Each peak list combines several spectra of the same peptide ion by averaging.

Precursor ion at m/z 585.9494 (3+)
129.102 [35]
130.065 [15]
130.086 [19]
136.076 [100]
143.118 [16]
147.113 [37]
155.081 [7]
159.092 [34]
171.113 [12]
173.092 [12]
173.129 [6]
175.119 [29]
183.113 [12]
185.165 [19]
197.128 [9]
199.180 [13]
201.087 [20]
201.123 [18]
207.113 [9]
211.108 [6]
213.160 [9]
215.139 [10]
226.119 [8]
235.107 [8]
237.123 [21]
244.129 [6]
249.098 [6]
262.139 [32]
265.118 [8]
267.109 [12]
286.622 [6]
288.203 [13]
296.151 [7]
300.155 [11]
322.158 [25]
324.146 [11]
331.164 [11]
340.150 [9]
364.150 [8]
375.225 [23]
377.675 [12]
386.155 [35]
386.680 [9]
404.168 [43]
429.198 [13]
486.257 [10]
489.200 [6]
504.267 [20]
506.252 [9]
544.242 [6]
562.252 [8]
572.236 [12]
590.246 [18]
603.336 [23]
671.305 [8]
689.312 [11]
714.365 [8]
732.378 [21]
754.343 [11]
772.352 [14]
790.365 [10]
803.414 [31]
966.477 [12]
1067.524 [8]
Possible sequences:
  EHHWVTYAEVEIDK 0.99
Calculated monoisotopic mass: 1754.8264 Da; Intensity explained: 75%; Cleavages seen: 12 of 13; Source protein: Dihydroneopterin triphosphate 2'-epimerase (folX, P0AC19); Position in protein: 89-102; Taxon: Escherichia coli
Interpreted peaks:
129.102 [35] <y1-H2O>
130.065 [15] <unassigned>
130.086 [19] <y1-NH3>
136.076 [100] <imm Y>
143.118 [16] <unassigned>
147.113 [37] <y1>
155.081 [7] <unassigned>
159.092 [34] <imm W>
171.113 [12] <unassigned>
173.092 [12] <int(AE-CO)>
173.129 [6] <int(VT-CO)>
175.119 [29] <unassigned>
183.113 [12] <int(VT-H2O)>
185.165 [19] <unassigned>
197.128 [9] <unassigned>
199.180 [13] <unassigned>
201.087 [20] <int(AE)>
201.123 [18] <int(VT)>
207.113 [9] <int(YA-CO)>
211.108 [6] <unassigned>
213.160 [9] <unassigned>
215.139 [10] <unassigned>
226.119 [8] <unassigned>
235.107 [8] <int(YA)>
237.123 [21] <int(TY-CO)>
244.129 [6] <y2-H2O>
249.098 [6] <b2-H2O>
262.139 [32] <y2>
265.118 [8] <int(TY)>
267.109 [12] <b2>
286.622 [6] <b4-H2O(2+)>
288.203 [13] <unassigned>
296.151 [7] <int(HW-CO)>
300.155 [11] <int(AEV)>
322.158 [25] <unassigned>
324.146 [11] <int(HW)>
331.164 [11] <unassigned>
340.150 [9] <unassigned>
364.150 [8] <int(YAE)>
375.225 [23] <y3>
377.675 [12] <unassigned>
386.155 [35] <b3-H2O>
386.680 [9] <b6-H2O(2+)>
404.168 [43] <b3>
429.198 [13] <int(AEVE)>
486.257 [10] <y4-H2O>
489.200 [6] <unassigned>
504.267 [20] <y4>
506.252 [9] <unassigned>
544.242 [6] <unassigned>
562.252 [8] <a4>
572.236 [12] <b4-H2O>
590.246 [18] <b4>
603.336 [23] <y5>
671.305 [8] <b5-H2O>
689.312 [11] <b5>
714.365 [8] <y6-H2O>
732.378 [21] <y6>
754.343 [11] <unassigned>
772.352 [14] <b6-H2O>
790.365 [10] <b6>
803.414 [31] <y7>
966.477 [12] <y8>
1067.524 [8] <y9>

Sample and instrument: organism=Escherichia coli. Fragmentation method: HCD.